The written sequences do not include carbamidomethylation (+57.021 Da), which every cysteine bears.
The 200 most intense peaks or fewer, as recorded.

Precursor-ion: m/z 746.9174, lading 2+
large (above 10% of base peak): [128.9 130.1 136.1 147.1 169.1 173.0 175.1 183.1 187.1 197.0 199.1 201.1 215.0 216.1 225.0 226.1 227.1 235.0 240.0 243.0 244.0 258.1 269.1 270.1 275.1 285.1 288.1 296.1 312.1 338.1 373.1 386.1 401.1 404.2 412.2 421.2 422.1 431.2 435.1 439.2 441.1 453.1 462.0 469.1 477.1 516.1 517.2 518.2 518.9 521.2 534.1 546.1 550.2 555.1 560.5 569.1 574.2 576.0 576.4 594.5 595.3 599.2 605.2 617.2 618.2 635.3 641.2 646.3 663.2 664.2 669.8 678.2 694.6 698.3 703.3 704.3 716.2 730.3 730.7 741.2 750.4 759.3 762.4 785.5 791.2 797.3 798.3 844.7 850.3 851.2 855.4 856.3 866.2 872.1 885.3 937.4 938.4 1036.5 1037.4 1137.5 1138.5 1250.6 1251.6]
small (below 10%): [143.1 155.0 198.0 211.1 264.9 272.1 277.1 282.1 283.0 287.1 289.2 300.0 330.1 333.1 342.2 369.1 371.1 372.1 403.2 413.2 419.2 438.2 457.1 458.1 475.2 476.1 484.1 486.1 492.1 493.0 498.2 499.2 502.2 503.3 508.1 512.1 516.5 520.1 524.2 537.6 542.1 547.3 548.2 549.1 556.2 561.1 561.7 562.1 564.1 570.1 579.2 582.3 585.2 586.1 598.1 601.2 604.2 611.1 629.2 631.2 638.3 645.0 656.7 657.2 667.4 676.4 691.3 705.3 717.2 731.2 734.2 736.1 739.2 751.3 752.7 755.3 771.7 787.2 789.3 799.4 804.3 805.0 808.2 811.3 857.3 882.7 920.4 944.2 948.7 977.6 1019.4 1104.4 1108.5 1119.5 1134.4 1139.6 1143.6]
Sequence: ELLTVSFGELEKK 99%
Mods: none; Calculated mass: 1491.8185 Da; Error: +1.2 ppm; Explained intensity: 30%; Protein: RNAse R (Tery_1511, Q115M8)
Annotation: [(937.4, "y8"), (215.0, "a2"), (243.0, "b2"), (1137.5, "y10"), (1036.5, "y9"), (1138.5, "y10 M+1"), (938.4, "y8 M+1"), (703.3, "y6"), (439.2, "b4-H2O"), (850.3, "y7"), (275.1, "y2"), (517.2, "y4"), (147.1, "y1"), (851.2, "y7 M+1"), (1037.4, "y9 M+1"), (1250.6, "y11"), (258.1, "y2-NH3"), (404.2, "y3"), (225.0, "b2-H2O"), (646.3, "y5"), (386.1, "y3-H2O"), (704.3, "y6 M+1"), (629.2, "y5-NH3"), (556.2, "b5"), (457.1, "b4"), (1019.4, "y9-NH3"), (1119.5, "y10-H2O")]

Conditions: Species sampled: Trichodesmium erythraeum IMS101. Recorded for this sample: strain: IMS101. Protein digestion was performed with trypsin. Recorded on Orbitrap Fusion. Fragment tolerance: 0.5 m/z.